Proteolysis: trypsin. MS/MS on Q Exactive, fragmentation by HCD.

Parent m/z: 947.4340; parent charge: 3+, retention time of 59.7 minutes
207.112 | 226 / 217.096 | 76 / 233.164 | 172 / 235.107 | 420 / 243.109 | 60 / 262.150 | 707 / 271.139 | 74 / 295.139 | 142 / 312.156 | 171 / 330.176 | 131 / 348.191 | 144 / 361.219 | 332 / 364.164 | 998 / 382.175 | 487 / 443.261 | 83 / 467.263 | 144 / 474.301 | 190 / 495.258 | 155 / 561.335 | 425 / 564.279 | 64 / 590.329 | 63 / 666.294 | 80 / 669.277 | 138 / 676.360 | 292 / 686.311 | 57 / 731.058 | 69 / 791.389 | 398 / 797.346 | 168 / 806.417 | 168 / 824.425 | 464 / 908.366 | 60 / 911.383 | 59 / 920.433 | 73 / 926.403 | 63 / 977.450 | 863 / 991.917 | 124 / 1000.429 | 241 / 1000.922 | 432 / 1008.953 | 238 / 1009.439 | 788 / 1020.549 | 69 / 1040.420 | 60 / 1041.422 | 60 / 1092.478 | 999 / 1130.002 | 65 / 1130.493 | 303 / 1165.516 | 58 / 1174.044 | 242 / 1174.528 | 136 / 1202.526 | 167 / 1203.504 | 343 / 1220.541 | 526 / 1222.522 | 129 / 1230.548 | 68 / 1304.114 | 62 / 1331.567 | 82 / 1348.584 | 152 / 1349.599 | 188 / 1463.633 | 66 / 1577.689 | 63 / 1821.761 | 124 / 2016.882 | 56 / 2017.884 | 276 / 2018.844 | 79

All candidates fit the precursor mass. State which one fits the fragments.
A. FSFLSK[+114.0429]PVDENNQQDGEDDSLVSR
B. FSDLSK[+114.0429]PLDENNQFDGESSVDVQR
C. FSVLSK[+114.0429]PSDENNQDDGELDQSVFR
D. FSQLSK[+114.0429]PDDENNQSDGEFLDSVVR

Choose A, FSFLSK[+114.0429]PVDENNQQDGEDDSLVSR.

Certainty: 99%
Fragment annotation: a2+ = 207.112; b2-H2O+ = 217.096; b2+ = 235.107; internal-NQ = 243.109; y2+ = 262.150; internal-PVD = 312.156; y6-NH3++ = 330.176; internal-SFL = 348.191; y3+ = 361.219; b3-H2O+ = 364.164; b3+ = 382.175; internal-LSK[+114.0429] = 443.261; a4+ = 467.263; y4+ = 474.301; b4+ = 495.258; y5+ = 561.335; b5-H2O+ = 564.279; internal-FLSK[+114.0429] = 590.329; y12-NH3++ = 666.294; y6+ = 676.360; y7+ = 791.389; b6-H2O+ = 806.417; b6+ = 824.425; y8+ = 920.433; y9+ = 977.450; y18-NH3++ = 1000.429; y18-NH3++ isotope = 1000.922; y18++ = 1008.953; b8+ = 1020.549; y10+ = 1092.478; y19++ = 1130.002; y11-H2O+ = 1202.526; y11-NH3+ = 1203.504; y11+ = 1220.541; y12-NH3+ = 1331.567; y12+ = 1348.584; y12+ isotope = 1349.599; y18+ = 2016.882